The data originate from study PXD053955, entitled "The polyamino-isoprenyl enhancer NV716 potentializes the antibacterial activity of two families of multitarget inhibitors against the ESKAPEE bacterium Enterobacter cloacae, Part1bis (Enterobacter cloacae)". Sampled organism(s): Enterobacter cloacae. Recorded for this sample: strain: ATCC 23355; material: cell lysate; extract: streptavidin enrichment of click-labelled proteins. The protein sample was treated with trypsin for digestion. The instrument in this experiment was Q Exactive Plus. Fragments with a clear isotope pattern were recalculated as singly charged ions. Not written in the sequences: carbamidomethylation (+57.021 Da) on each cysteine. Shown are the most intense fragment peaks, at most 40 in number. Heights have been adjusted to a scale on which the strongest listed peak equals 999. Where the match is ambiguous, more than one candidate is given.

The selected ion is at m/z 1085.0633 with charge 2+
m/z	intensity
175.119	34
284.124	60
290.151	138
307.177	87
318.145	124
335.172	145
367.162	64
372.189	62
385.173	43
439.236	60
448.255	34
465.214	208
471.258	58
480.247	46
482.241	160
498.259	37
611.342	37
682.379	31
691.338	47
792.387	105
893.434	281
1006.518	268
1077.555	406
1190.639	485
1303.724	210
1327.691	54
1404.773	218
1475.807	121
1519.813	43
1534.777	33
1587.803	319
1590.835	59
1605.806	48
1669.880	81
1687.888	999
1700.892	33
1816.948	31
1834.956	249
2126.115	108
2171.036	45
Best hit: K(carb)YFPDATILALTTNETTAR
Est. probability: 0.80
Other candidates: (carb)-KYFPDATILALTTNETTAR - 0.10
Positional isomers that this scan does not fully resolve.
Neutral mass: 2168.112 Da
Identified fragments, assuming the first: y1+ 175.12, y4+ 448.26, y6+ 691.34, y7+ 792.39, y8+ 893.43, y9+ 1006.52, y10+ 1077.56, y11+ 1190.64, y12+ 1303.72, y13+ 1404.77, y14+ 1475.81, y15+ 1590.84, y16+ 1687.89, y17+ 1834.96, b2+ 335.17, b3+ 482.24, y16-H2O+ 1669.88, y17-H2O+ 1816.95, b2-NH3+ 318.15, b3-NH3+ 465.21, a2+ 307.18, int(PDA) 284.12, int(PDAT) 385.17, int(PDATI) 498.26, int(PDATIL) 611.34